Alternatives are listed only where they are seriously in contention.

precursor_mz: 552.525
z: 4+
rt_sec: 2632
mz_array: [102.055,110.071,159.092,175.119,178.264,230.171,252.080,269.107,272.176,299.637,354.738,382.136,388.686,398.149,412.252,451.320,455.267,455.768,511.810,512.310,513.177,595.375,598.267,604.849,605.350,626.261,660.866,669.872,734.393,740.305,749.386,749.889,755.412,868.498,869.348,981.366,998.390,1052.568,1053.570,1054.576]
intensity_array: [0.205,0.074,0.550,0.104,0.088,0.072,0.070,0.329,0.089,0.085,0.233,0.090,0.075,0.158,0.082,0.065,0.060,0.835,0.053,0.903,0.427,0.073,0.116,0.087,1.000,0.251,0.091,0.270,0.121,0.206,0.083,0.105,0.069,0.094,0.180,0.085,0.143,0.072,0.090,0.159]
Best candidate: MHEDINEEWISDK(+304.21)TR, probability 0.99
Monoisotopic mass: 2206.0649 Da
Matched intensity: 81%
Backbone bonds with an ion: 12 of 14
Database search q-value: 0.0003
Taxon: Mus musculus
Measured neutral mass: 2206.071 Da
Fragment annotation:
immonium E 102.06
immonium H 110.07
immonium W 159.09
y1 175.12
b2 269.11
y3^2+ 354.74
internal HED 382.14
b3 398.15
y4^2+ 412.25
y5^2+ 455.77
y6^2+ 512.31
b4 513.18
a5 598.27
y7^2+ 605.35
b5 626.26
y8-H2O^2+ 660.87
y8^2+ 669.87
y9^2+ 734.39
b6 740.31
b7 869.35
b8-NH3 981.37
b8 998.39

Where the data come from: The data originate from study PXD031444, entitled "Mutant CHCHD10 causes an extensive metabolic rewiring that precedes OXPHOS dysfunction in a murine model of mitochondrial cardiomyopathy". Origin (species): Mus musculus. Conditions of this sample: material: heart. The protease used was trypsin. Instrument: Orbitrap Fusion Lumos; fragmentation: HCD.